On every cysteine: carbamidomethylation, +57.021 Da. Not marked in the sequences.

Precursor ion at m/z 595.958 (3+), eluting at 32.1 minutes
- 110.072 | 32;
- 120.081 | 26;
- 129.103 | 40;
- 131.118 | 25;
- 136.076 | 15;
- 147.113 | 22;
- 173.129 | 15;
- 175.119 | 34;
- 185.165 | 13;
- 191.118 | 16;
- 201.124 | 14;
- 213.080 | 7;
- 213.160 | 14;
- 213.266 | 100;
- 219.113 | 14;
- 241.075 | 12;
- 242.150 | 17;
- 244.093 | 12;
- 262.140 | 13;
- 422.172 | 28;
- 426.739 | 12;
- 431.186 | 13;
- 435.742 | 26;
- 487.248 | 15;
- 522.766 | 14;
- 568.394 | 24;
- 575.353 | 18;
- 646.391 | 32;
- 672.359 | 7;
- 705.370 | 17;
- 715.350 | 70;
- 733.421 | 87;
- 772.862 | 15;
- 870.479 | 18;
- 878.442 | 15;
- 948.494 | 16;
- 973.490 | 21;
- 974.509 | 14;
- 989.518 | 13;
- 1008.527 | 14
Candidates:
1) LQDPHEREFVICDK	fairly high
Modified residues: only the fixed ones | Elemental formula: C77H120N22O25S | Calculated mass: 1784.8516 Da | Protein match: SWI/SNF-related matrix-associated actin-dependent regulator of chromatin subfamily D member 1 (SMARCD1, Q96GM5) | Taxon: Homo sapiens | Precursor neutral mass: 1784.852 Da | Residues whose order the peaks leave open: L1-Q2, P4-I11
Interpreted peaks: [(715.35, "y11(2+)"), (129.10, "y1-H2O"), (110.07, "immonium H"), (422.17, "y3"), (120.08, "immonium F"), (147.11, "y1"), (242.15, "b2"), (772.86, "y12(2+)"), (262.14, "y2")]

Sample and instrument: The sample: material: SDS-PAGE gel band of immunoprecipitate; treatment: immunoprecipitation with monoclonal antibody; extract: antibody pull-down, in-gel digest. The peptides come from proteins digested with trypsin. The spectra were recorded with HCD fragmentation.